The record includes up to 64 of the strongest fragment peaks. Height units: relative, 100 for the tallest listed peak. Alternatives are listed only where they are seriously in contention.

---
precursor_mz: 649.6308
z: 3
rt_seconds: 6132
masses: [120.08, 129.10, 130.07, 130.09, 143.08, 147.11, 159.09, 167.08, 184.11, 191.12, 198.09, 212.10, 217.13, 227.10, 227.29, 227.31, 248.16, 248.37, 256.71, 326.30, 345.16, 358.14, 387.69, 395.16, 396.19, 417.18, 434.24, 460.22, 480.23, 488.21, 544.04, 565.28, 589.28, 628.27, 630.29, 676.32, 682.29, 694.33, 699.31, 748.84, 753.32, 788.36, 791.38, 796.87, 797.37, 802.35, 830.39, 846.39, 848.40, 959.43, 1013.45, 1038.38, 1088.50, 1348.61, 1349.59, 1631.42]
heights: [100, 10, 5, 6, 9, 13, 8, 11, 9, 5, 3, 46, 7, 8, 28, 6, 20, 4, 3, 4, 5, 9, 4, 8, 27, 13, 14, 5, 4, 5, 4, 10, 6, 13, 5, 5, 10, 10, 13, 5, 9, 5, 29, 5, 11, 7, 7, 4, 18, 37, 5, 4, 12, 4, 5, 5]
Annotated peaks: 147.11 [y1+ +K] | 248.16 [y2+ +T] | 434.24 [y3+ +W] | 565.28 [y4+ +M] | 694.33 [y5+ +E] | 791.38 [y6+ +P] | 396.19 [y6++] | 848.40 [y7+ +G] | 959.43 [y8+ +Q[-17.0265]] | 589.28 [y10++ +AF] | 1349.59 [y12+ +GD] | 797.37 [y14++ +PF] | 143.08 [b2+ +AA] | 129.10 [y1-H2O+] | 130.09 [y1-NH3+] | 676.32 [y5-H2O+] | 830.39 [y7-H2O+] | 1088.50 [y9-H2O+] | 788.36 [y14-H2O++] | 753.32 [b8-NH3+] | 184.11 [internal PN-CO] | 212.10 [internal PN] | 227.10 [internal PE] | 358.14 [internal PEM] | 395.16 [internal Q[-17.0265]GPE] | 417.18 [internal PFGD] | 488.21 [internal PFGDA] | 628.27 [internal PNPFGD] | 120.08 [Imm-F] | 159.09 [Imm-W]
Peptide call: AAPNPFGDAFQ[-17.0265]GPEMWTK
ID confidence: low
Other candidates: AAPN[-17.0265]PFGDAFQGPEMWTK [very low]
Same sequence; the site is what is uncertain.
Neutral mass: 1945.871 Da

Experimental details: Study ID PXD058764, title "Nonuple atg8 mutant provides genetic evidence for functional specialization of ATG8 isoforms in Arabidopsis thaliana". The sample under study is from Arabidopsis thaliana. Sample conditions: strain: Col-0; material: seedlings, 7-day-old; extract: streptavidin pull-down of biotinylated proteins, on-bead trypsin digest. The proteins were cleaved with trypsin. Spectra from Orbitrap Exploris 480, fragmentation method HCD.